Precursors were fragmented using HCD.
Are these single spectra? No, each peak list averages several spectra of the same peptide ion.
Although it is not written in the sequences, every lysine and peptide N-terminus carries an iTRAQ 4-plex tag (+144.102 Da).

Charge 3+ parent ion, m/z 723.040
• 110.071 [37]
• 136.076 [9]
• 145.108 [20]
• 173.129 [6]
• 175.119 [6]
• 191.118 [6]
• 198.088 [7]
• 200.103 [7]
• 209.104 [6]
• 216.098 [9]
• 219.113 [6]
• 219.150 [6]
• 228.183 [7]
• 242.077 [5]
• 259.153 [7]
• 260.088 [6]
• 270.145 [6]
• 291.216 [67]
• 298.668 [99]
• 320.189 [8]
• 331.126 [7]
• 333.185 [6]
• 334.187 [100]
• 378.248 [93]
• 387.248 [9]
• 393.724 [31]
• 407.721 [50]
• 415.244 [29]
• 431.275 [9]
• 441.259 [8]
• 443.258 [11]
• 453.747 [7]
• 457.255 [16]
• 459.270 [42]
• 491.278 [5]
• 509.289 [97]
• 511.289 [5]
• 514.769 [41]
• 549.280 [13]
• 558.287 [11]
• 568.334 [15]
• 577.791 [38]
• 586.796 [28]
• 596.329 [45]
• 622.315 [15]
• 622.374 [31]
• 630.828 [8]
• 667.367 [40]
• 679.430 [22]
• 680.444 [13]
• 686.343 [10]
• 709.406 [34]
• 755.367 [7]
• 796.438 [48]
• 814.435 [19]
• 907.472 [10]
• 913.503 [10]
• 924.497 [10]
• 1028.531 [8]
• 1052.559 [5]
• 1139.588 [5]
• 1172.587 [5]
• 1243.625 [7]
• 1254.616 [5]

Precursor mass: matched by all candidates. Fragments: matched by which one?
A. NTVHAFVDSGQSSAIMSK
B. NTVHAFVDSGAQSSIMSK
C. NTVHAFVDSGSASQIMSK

Answer: B
Matched b and y ion counts: 22 for A, 28 for B and 22 for C.

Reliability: confident, 99%
Identified fragments:
110.07 → immonium H
145.11 → intact tag
191.12 → int. AF-CO
198.09 → int. QS-H2O
200.10 → int. AQ
209.10 → int. HA
216.10 → int. QS
219.11 → int. AF
242.08 → int. DSG-H2O
259.15 → b1
260.09 → int. DSG
291.22 → y1
298.67 → b4++
331.13 → int. DSGA
334.19 → b5++
378.25 → y2
407.72 → b6++
431.28 → a3
441.26 → b3-H2O
453.75 → y7-H2O++
457.26 → b7++
459.27 → b3
491.28 → y3-H2O
509.29 → y3
514.77 → b8++
549.28 → b9-H2O++
558.29 → b9++
568.33 → a4
577.79 → b10-H2O++
586.80 → b10++
596.33 → b4
622.32 → b11++
622.37 → y4
667.37 → b5
686.34 → b12++
709.41 → y5
796.44 → y6
814.44 → b6
907.47 → y7-NH3
913.50 → b7
924.50 → y7
1028.53 → b8
1052.56 → y9
1139.59 → y10
1172.59 → b10
1243.63 → b11
1254.62 → y11